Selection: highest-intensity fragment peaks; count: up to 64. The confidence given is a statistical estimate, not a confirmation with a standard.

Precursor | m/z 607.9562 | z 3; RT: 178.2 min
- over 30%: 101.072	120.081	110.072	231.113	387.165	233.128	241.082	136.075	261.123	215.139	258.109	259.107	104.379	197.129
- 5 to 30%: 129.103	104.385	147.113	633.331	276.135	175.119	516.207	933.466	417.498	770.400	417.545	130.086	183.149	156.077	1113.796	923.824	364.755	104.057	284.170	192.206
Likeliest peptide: [Gln->pyro-Glu]-QFQELPYYHTFTHK (99%)
Mods: cyclisation to pyroglutamate on the N-terminus; Molecular formula: C88H116N20O23; Precursor mass error: -3.0 ppm; Intensity explained: 73%; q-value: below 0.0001
Labelled peaks: 101.072 (imm. Q), 120.081 (imm. F), 110.072 (imm. H), 231.113 (a2), 387.165 (b3), 233.128 (int PY-CO), 136.075 (imm. Y), 261.123 (int PY), 258.109 (int QE), 259.107 (b2), 129.103 (y1-H2O), 147.113 (y1), 633.331 (y5), 276.135 (int FQ), 516.207 (b4), 933.466 (y7), 770.400 (y6), 130.086 (y1-NH3), 284.170 (y2)

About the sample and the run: Species: Bordetella bronchiseptica. Sample conditions: material: cells; medium: Stainer-Scholte medium. Protease: trypsin. Acquisition was done on Q Exactive.